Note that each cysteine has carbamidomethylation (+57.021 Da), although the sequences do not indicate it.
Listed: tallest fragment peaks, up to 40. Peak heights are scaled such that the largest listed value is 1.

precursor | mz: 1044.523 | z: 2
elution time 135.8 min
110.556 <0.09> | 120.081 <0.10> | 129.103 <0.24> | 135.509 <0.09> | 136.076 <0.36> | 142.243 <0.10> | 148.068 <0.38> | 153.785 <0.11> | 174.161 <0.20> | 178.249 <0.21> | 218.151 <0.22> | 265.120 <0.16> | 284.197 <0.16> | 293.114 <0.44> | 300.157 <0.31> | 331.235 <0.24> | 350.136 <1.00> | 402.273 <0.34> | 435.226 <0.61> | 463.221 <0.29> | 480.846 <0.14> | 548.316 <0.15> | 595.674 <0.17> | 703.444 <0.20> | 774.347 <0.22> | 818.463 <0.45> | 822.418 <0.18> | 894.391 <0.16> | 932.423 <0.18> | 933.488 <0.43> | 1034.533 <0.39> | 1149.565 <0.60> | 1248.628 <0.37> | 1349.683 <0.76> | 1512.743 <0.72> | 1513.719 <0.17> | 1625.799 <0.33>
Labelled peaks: 218.151: y2 +AK, 331.235: y3 +L, 402.273: y4 +A, 703.444: y7 +STI, 818.463: y8 +D, 933.488: y9 +N[+0.9840], 1034.533: y10 +T, 1149.565: y11 +D, 1248.628: y12 +V, 1349.683: y13 +T, 1512.743: y14 +Y, 293.114: b2 +YE, 350.136: b3 +G, 463.221: b4 +I, 129.103: y1-H2O, 265.120: a2, 435.226: a4, 284.197: int GIL, 300.157: int EGI, 136.076: Imm-Y
Peptide: YEGILYTVDTN[+0.9840]DSTIALAK
Assignment confidence: 99%
PTMs: deamidation on N11; Molecular formula: C93H146N20O34; Bonds covered: 14 of 18

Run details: The sample is from Caenorhabditis elegans. Sample conditions: material: whole body; genotype: wild type; treatment: Escherichia coli OP50 (control); time: 12 h post L4 (young adult); medium: peptone-free medium plates. Protein cleavage by trypsin. How were the spectra acquired? On Orbitrap Fusion Lumos, using HCD.